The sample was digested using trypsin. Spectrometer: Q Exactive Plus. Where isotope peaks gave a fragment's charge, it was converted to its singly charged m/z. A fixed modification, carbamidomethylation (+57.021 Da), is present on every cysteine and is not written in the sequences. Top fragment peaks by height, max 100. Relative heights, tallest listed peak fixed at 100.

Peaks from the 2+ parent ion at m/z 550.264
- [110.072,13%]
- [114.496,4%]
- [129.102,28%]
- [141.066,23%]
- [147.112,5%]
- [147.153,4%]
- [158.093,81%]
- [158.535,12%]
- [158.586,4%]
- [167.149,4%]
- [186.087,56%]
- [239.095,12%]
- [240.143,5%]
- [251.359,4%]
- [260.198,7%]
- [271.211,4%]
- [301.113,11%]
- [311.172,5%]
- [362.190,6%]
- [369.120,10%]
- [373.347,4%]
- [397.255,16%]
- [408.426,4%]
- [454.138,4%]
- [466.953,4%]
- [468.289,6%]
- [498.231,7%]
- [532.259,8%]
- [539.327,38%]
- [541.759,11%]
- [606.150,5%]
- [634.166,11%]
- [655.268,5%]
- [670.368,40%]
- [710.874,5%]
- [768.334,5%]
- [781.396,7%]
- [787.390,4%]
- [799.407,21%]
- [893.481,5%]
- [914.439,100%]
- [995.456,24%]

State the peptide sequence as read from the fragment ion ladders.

Given a precursor m/z of 550.264 and a charge of 2+, the neutral mass equals 1098.513 Da.

The y-ion series, read from the C-terminus, with a start of 19.018 (water plus a proton):
y1 147.112: +128.094 = K
y2 260.198: +113.086 = L/I
y3 397.255: +137.057 = H
y4 468.289: +71.034 = A
y5 539.327: +71.038 = A
y6 670.368: +131.041 = M
y7 799.407: +129.039 = E
y8 914.439: +115.032 = D
From the last y ion up to MH+: 185.08 = a gap that fits A + N, or G + Q (order open)

For the b series, read from the N-terminus and start from a proton (1.007):
b2 186.087: +185.080 = a gap that fits A + N, or G + Q (order open)
b3 301.113: +115.026 = D

The steps fix [185.080 Da]DEMAAHLK, where a mass stands for residues that they leave open. Any L could be I.

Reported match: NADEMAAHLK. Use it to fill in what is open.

Gap 185.080 -> NA (185.080)
Total: 1098.513 Da calculated, 1098.513 Da from the precursor.

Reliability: near certain, 99%
Assigned peaks:
147.112,y1 +K
260.198,y2 +L
397.255,y3 +H
468.289,y4 +A
539.327,y5 +A
670.368,y6 +M
799.407,y7 +E
914.439,y8 +D
186.087,b2 +NA
301.113,b3 +D
129.102,y1-H2O
781.396,y7-H2O
158.093,a2
110.072,H immonium